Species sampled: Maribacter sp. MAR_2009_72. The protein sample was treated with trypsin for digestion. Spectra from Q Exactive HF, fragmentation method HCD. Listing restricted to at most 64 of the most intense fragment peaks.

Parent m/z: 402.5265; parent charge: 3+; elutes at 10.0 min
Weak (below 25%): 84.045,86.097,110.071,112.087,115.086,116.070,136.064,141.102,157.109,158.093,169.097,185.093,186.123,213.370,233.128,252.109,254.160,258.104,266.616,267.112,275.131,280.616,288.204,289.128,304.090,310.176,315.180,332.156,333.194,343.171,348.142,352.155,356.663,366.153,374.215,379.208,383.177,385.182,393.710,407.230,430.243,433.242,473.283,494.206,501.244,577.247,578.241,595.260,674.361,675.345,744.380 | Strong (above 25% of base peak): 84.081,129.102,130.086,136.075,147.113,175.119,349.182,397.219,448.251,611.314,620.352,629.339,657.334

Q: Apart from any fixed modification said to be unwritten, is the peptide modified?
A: No, nothing to report.

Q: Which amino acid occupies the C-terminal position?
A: Arginine, written R.

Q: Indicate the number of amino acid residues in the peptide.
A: A total of 10 residues.

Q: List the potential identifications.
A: HNNQTYVSSR
Estimated confidence: very high, 99%
Other possibilities: -

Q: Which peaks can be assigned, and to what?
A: 84.045 (imm(Q-17)), 110.071 (imm(H)), 112.087 (imm(R-17)), 136.075 (imm(Y)), 157.109 (y1-18), 158.093 (y1-17), 175.119 (y1), 252.109 (b2), 289.128 (b5-18(2+)), 332.156 (y3-17), 348.142 (b3-18), 349.182 (y3), 366.153 (b3), 430.243 (y4-18), 448.251 (y4), 494.206 (b4), 577.247 (b5-18), 595.260 (b5), 611.314 (y5)

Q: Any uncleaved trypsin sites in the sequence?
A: Zero missed sites.

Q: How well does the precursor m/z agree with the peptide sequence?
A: Theoretical m/z 402.5268; mass error -0.7 ppm.

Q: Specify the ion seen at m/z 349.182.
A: The m/z 349.182 peak is y3, meaning the last 3 residues (SSR), charge 1+.

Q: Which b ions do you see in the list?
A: b2, b3, b4 and b5.